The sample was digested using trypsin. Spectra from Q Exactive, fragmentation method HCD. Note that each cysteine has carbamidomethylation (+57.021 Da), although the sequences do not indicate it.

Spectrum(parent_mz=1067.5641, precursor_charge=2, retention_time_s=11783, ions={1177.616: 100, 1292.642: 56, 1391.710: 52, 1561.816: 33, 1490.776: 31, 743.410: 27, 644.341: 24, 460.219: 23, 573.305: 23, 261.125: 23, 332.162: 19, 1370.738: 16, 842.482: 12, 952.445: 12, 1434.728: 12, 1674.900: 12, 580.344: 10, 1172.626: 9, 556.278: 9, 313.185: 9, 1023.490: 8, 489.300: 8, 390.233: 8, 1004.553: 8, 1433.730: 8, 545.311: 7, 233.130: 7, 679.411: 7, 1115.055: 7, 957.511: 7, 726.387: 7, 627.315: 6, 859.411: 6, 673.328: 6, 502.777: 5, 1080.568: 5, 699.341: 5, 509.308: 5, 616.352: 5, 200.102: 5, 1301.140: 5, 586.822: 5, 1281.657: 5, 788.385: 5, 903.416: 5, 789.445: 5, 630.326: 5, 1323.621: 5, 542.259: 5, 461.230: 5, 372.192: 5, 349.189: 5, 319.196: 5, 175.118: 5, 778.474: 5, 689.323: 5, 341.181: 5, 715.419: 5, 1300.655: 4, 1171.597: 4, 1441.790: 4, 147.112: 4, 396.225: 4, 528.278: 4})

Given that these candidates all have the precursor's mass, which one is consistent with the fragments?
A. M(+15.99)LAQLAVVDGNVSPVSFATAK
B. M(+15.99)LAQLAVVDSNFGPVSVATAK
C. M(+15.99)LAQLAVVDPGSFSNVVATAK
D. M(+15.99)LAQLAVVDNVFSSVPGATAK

Choice C (M(+15.99)LAQLAVVDPGSFSNVVATAK). Compare the matched b and y ions: 17 for A, 18 for B, 20 for C and 17 for D.

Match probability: 0.99
Fragment matches: 1177.616 is y12, 1292.642 is y13, 1391.710 is y14, 1561.816 is y16, 1490.776 is y15, 743.410 is b7, 644.341 is b6, 460.219 is b4, 573.305 is b5, 261.125 is b2, 332.162 is b3, 842.482 is b8, 1674.900 is y17, 580.344 is b6-64, 556.278 is b5-17, 313.185 is LAQ internal, 489.300 is y5, 390.233 is y4, 545.311 is a5, 233.130 is a2, 679.411 is b7-64, 957.511 is b9, 726.387 is b7-17, 627.315 is b6-17, 1080.568 is y11, 509.308 is b5-64, 200.102 is AQ internal, 789.445 is y8, 319.196 is y3, 778.474 is b8-64, 147.112 is y1, 396.225 is b4-64